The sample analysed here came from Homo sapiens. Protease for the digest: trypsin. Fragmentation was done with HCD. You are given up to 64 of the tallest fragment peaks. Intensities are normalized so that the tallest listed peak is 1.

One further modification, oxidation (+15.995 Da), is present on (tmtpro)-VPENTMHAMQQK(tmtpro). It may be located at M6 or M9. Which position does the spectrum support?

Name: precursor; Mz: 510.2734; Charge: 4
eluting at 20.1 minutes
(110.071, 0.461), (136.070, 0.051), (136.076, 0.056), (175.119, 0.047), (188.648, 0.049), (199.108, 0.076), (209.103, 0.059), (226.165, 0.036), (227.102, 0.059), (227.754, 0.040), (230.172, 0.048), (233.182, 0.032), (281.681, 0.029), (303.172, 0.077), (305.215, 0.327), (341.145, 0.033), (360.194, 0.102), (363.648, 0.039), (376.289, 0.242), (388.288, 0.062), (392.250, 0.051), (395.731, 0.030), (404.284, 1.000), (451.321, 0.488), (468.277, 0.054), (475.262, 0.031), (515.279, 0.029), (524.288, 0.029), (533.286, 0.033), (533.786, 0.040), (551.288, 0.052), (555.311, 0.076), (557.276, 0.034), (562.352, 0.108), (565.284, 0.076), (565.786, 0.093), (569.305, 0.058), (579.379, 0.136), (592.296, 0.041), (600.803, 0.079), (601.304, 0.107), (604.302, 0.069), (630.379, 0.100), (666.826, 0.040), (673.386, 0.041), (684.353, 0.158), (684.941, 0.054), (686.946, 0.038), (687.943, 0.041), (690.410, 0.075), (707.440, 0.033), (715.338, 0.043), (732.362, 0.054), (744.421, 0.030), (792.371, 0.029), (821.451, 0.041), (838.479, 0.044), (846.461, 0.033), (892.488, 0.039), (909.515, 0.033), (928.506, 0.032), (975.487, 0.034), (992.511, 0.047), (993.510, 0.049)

The site is M6, that is, (tmtpro)-VPENTM(ox)HAMQQK(tmtpro). M6, not M9, is consistent with b7²⁺ at 565.284, b8²⁺ at 600.803 and b6 at 992.511.

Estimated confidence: near certain
Labelled peaks: 110.071 -> immonium H; 199.108 -> PE-CO internal; 209.103 -> HA internal; 226.165 -> y1²⁺; 227.102 -> PE internal; 281.681 -> y2-NH3²⁺; 305.215 -> tag ion; 341.145 -> PEN internal; 376.289 -> a1; 404.284 -> b1; 451.321 -> y1; 515.279 -> y6-NH3²⁺; 562.352 -> y2-NH3; 565.284 -> b7²⁺; 565.786 -> b7²⁺+i; 579.379 -> y2; 592.296 -> b8-NH3²⁺; 600.803 -> b8²⁺; 601.304 -> b8²⁺+i; 630.379 -> b3; 690.410 -> y3-NH3; 707.440 -> y3; 744.421 -> b4; 821.451 -> y4-NH3; 838.479 -> y4; 892.488 -> y5-NH3; 909.515 -> y5; 928.506 -> b6-CH4SO; 975.487 -> b6-NH3; 992.511 -> b6; 993.510 -> b6+i